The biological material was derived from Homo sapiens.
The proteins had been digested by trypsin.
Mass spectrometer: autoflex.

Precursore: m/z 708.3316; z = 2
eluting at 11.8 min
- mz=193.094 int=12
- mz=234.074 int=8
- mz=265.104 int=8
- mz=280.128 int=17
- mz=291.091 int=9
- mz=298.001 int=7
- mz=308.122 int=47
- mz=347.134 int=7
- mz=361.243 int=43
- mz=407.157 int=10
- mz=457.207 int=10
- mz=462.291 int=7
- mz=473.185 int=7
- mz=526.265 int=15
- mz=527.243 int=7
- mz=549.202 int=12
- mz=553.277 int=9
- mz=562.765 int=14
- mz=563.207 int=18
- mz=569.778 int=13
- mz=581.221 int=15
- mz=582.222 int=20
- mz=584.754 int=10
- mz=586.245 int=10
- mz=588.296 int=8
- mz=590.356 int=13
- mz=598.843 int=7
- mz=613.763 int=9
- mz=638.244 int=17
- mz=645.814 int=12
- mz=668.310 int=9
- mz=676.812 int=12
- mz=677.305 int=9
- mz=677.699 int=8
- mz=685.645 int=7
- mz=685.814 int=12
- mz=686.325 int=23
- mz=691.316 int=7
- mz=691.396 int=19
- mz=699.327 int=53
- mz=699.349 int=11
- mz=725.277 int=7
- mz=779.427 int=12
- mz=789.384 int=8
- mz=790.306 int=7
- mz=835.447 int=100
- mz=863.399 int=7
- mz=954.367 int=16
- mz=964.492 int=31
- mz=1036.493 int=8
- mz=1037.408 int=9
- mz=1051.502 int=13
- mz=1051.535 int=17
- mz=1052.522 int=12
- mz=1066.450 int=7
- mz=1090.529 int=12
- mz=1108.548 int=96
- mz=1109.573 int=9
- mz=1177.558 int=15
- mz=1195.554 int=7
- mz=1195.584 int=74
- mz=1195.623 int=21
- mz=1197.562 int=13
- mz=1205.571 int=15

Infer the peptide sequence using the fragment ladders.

Neutral precursor mass: 1414.649 Da, from m/z 708.3316 at charge 2+.

y ions, from the C-terminus, starting at water plus a proton (19.018):
y ion 361.243: +342.225 = a stretch of undetermined residues
y ion 462.291: +101.048 = T
y ion 590.356: +128.065 = Q
y ion 691.396: +101.040 = T
y ion 835.447: +144.051 = possibly G + S
y ion 964.492: +129.045 = E
y ion 1051.535: +87.043 = S
y ion 1108.548: +57.013 = G
y ion 1195.584: +87.036 = S
Last y ion to whole peptide (MH+): 220.07 = Y with the terminal +57.02

Start at 1.007 (a proton) and follow the b series from the N-terminus:
b2 308.122: +307.115 = possibly C(+57.02) + F
b ion 581.221: +273.099 = possibly C(+57.02) + L/I, or S + W
b ion 638.244: +57.023 = G
b ion 725.277: +87.033 = S
b ion 954.367: +229.090 = possibly Q + T

Reading, N- to C-terminus: [+57.0215]-YSGSEGSTQT[342.225] (unresolved stretches are given as masses).

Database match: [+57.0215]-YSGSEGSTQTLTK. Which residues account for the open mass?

LTK weighs 342.227, for the gap of 342.225.
Calculated mass 1414.658 Da; observed 1414.649 Da.

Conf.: 85%
Peak labels: a(1) (193.094) | a(2) (280.128) | b(2) (308.122) | b(3)-18 (347.134) | y(3) (361.243) | y(4) (462.291) | y(10)^2+ (526.265) | b(5)-18 (563.207) | b(5) (581.221) | y(5) (590.356) | b(6) (638.244) | y(6) (691.396) | p-18^2+ (699.327) | b(7) (725.277) | y(8) (835.447) | b(9) (954.367) | y(9) (964.492) | b(10)-18 (1037.408) | y(10) (1051.535) | y(11)-18 (1090.529) | y(11) (1108.548) | y(12)-18 (1177.558) | y(12) (1195.584)